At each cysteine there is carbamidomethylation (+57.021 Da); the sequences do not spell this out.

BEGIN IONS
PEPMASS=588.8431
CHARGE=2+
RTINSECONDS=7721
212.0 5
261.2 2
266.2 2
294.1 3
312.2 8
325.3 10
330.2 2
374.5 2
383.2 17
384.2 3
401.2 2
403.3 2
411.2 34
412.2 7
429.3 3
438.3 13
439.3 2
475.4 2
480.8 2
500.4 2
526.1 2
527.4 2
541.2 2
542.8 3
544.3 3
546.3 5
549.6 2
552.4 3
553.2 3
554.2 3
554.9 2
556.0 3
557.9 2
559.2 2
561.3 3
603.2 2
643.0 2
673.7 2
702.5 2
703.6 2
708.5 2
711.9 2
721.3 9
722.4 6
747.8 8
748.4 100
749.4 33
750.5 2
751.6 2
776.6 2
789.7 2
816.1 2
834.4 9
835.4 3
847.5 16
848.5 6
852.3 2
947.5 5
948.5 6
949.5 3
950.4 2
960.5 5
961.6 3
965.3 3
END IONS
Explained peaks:
* 212.0 = y2
* 325.3 = y3
* 438.3 = y4
* 748.4 = y6
* 847.5 = y7
* 960.5 = y8
* 429.3 = b4
* 312.2 = b3-H2O
* 411.2 = b4-H2O
* 721.3 = b6-H2O
* 834.4 = b7-H2O
* 947.5 = b8-H2O
* 439.3 = y4 13C
* 749.4 = y6 13C
* 835.4 = b7-H2O 13C
* 848.5 = y7 13C
* 961.6 = y8 13C
Top candidate: ESLVYFLIGK(+8)
P(correct): 99%
Modifications: a heavy SILAC label on K10; Theoretical neutral mass: 1175.6682 Da; Precursor error: +3.0 ppm; Intensity explained: 66%; From protein: Cell division cycle protein 27 homolog (CDC27, P30260); Species: Homo sapiens; Order not fixed by the main ion series: E1-S2, Y5-F6, G9-K10

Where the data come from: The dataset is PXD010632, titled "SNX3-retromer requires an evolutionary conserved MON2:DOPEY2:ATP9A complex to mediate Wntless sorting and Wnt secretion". The sample was taken from Homo sapiens. Sample conditions: strain: RPE-1; material: cell lysate; extract: GFP nanotrap immunoprecipitation; silac channels: GFP (light), GFP-SNX3 (medium), GFP-SNX12 (heavy). enzyme=trypsin. How were the spectra acquired? On LTQ Orbitrap Velos, using CID. Fragment m/z values are accurate only to about 0.5.